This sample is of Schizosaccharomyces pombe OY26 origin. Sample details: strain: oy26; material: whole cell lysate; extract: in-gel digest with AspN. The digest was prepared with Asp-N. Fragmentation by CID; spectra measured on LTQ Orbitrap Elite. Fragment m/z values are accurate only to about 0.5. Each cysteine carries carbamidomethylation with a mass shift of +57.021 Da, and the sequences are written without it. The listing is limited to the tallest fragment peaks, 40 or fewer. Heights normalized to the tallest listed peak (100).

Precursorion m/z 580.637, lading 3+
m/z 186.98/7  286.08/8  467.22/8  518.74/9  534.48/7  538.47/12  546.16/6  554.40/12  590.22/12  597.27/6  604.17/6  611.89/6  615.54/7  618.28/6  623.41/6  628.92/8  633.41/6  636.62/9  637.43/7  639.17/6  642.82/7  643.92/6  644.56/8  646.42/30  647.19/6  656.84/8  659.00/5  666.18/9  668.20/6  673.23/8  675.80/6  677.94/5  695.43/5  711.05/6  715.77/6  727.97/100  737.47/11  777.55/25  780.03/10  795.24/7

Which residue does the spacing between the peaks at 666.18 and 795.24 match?
Delta = 129.06; match: glutamate (E) (residue mass 129.04).

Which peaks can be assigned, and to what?
467.22 is y3; 666.18 is y5; 795.24 is y6; 554.40 is y9^2; 590.22 is y10^2; 646.42 is y11^2; 727.97 is y12^2; 777.55 is y13^2; 518.74 is y13^3; 186.98 is b2; 286.08 is b3; 633.41 is b6; 780.03 is b14^2

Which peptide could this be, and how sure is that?
  DAVYLAKLAEQAERY (99%)

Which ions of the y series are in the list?
y3, y5, y6, y9, y10, y11, y12 and y13.